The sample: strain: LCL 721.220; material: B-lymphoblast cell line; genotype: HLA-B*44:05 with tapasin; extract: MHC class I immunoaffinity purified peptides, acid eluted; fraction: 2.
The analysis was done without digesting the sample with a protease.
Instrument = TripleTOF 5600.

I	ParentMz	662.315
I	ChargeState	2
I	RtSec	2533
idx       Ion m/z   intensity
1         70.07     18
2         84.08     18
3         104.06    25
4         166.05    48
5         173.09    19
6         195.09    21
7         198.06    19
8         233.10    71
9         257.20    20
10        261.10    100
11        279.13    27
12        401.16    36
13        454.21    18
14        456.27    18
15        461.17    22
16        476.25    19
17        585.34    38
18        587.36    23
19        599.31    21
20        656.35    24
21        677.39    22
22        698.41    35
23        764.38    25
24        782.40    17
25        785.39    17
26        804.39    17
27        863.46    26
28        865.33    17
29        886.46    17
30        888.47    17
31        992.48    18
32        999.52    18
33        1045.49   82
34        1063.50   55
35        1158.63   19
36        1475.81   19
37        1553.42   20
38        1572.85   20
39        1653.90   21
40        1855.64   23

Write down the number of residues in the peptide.
It contains 11 residues.

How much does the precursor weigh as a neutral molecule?
Multiplying (m/z − 1.00728) by 2 gives a neutral mass of 1322.615 Da.

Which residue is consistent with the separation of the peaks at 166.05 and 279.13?
The step is 113.08; leucine or isoleucine (L/I) has residue mass 113.08 and matches it.

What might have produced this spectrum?
MEAEVDKLELM[Oxidation]
P(correct): 99%
Competing matches: none

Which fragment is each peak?
M immonium at 104.06, y1 at 166.05, a2 at 233.10, b2 at 261.10, y2 at 279.13, b4 at 461.17, y6 at 764.38, y7 at 863.46, y8 at 992.48, b9 at 1045.49

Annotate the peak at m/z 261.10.
mz=261.10; ion=b2; description=the first 2 residues (ME), charge 1+

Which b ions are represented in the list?
b2, b4 and b9.

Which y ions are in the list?
y1, y2, y6, y7 and y8.